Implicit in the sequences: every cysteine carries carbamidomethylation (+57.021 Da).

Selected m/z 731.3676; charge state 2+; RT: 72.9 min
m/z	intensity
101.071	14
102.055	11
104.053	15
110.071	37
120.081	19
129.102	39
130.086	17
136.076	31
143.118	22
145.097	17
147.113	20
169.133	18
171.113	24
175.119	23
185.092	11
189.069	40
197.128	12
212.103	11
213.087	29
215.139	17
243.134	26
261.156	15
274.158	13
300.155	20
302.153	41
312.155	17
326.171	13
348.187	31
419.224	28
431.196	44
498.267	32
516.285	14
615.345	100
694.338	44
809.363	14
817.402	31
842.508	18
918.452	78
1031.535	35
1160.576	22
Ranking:
1. MGIEITSDPVASGGK - 99%
Formula: C61H104N16O23S
Theoretical neutral mass: 1460.7181 Da
Precursor error: +1.7 ppm
Taxon: Dicentrarchus labrax
Measured neutral mass: 1460.721 Da
Residues the ladder does not order: M1-G2, S7-D8, P9-V10
Explained peaks: {"imm(E)": 102.055, "imm(M)": 104.053, "y1-H2O": 129.102, "y1-NH3": 130.086, "int. GI-CO": 143.118, "y1": 147.113, "int. PV-CO": 169.133, "int. GI": 171.113, "int. DP-CO": 185.092, "b2": 189.069, "int. PV": 197.128, "int. DP": 213.087, "int. IT": 215.139, "int. IE": 243.134, "y3": 261.156, "a3": 274.158, "int. GIE": 300.155, "b3": 302.153, "int. DPV": 312.155, "y4": 348.187, "y5": 419.224, "b4": 431.196, "y7": 615.345, "y9": 817.402, "y10": 918.452, "y11": 1031.535, "y12": 1160.576}

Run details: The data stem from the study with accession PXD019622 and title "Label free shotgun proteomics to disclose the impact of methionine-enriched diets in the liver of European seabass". The origin of the sample is Dicentrarchus labrax. Recorded for this sample: material: liver; time: 85 days of feeding. Proteins were cut into peptides with trypsin. The measurements were made on Q Exactive.